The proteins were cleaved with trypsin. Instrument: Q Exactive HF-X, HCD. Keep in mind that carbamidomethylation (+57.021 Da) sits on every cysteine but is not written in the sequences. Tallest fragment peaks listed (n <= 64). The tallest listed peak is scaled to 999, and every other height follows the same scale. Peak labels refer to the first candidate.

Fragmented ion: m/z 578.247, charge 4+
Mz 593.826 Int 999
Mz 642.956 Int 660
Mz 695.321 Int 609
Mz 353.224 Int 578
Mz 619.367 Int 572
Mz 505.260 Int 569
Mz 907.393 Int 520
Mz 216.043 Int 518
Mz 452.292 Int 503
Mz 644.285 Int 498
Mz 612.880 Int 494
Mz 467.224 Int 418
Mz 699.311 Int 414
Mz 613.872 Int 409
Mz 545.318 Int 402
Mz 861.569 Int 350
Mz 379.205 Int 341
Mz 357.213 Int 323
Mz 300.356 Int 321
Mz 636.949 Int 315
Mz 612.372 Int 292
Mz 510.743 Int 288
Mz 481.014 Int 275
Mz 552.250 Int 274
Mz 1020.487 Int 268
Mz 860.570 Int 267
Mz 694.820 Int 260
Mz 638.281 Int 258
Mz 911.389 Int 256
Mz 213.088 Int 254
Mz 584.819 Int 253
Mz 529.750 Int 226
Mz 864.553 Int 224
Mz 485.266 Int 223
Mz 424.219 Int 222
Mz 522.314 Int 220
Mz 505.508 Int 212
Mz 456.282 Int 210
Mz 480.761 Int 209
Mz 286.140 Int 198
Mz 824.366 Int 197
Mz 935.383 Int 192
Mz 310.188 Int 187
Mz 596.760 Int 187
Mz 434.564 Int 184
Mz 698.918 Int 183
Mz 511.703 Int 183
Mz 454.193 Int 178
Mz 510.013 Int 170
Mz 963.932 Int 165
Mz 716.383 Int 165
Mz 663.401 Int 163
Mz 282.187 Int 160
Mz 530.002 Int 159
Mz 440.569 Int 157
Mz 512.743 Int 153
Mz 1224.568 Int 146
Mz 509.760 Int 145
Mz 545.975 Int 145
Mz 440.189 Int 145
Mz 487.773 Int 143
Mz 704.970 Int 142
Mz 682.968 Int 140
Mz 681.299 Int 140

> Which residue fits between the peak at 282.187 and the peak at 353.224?
The gap amounts to 71.037; the matching residue is alanine (A) at residue mass 71.037.

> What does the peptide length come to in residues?
19 amino acid residues.

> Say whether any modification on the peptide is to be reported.
Yes. Reportable: phosphorylation on T13, phosphorylation on Y15 and a heavy SILAC label on R19.

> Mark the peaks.
282.187 = y2 | 353.224 = y3 | 452.292 = y4 | 695.321 = y5 | 824.366 = y6 | 286.140 = b3 | 596.760 = b11^2 | 907.393 = y7-H3PO4 | 1020.487 = y8-H3PO4 | 510.743 = y8-H3PO4^2 | 1224.568 = y10-H3PO4 | 963.932 = y16-H3PO4^2 | 644.285 = b12-H2O^2 | 694.820 = b13-H3PO4^2 | 216.043 = immonium Y(ph)

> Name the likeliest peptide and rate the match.
VADPDHDHTGFLT[+79.9663]EY[+79.9663]VATR[+6.0201] (prob. 0.95)

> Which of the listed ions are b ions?
b3 and b11.